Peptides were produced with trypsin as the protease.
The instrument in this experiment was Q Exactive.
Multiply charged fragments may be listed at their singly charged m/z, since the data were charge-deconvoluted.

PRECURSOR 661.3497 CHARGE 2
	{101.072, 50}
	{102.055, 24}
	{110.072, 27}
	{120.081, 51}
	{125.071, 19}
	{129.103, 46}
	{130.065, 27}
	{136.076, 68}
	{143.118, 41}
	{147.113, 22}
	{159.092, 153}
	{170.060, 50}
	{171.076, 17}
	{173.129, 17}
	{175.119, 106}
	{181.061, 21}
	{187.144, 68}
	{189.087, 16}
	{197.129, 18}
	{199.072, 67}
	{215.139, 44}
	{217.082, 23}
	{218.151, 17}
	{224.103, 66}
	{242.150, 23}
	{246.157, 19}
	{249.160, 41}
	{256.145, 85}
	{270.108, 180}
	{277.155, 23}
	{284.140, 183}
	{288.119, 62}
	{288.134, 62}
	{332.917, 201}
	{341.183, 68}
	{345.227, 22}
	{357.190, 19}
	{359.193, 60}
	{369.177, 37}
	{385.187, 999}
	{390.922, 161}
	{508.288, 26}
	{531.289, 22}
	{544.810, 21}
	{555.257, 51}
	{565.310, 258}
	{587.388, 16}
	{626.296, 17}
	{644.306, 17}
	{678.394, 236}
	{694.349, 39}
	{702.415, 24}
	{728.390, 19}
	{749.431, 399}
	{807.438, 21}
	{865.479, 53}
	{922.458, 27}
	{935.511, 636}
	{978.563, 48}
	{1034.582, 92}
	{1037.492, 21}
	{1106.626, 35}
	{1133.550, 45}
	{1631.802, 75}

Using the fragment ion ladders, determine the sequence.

The precursor appears at m/z 661.3497 with charge 2+; its neutral mass is 1320.685 Da.

Take water plus a proton (19.018) as the start and read the y series from the C-terminus:
y1 175.119: +156.101 = R
y2 246.157: +71.038 = A
y3 345.227: +99.070 = V
y4 508.288: +163.061 = Y
y5 565.310: +57.022 = G
y6 678.394: +113.084 = L/I
y7 749.431: +71.037 = A
y8 935.511: +186.080 = W
y9 1034.582: +99.071 = V
Final y -> MH+: 287.11 = a gap (could be T + W, in either order)

The b ladder begins at 1.007 (a proton) and is read from the N-terminus:
b2 217.082: +216.075 = a gap (could be D + T, or E + S, in either order)
b3 288.119: +71.037 = A
b 644.306: +356.187 = an unassigned stretch

Putting the steps together: [216.075 Da]AVWALGYVAR. This is not a full sequence. Each L may be isoleucine.

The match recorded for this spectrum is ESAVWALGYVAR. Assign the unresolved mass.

ES weighs 216.075, for the gap of 216.075.
Its calculated mass is 1320.683 Da, and the precursor gives 1320.685.

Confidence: 99%
Fragment assignments: 175.119 y1; 246.157 y2; 345.227 y3; 508.288 y4; 565.310 y5; 678.394 y6; 749.431 y7; 935.511 y8; 1034.582 y9; 217.082 b2; 288.119 b3; 644.306 b6; 199.072 b2-H2O; 270.108 b3-H2O; 369.177 b4-H2O; 555.257 b5-H2O; 626.296 b6-H2O; 102.055 a1; 189.087 a2; 242.150 int ALG; 357.190 int AVW; 136.076 Imm-Y; 159.092 Imm-W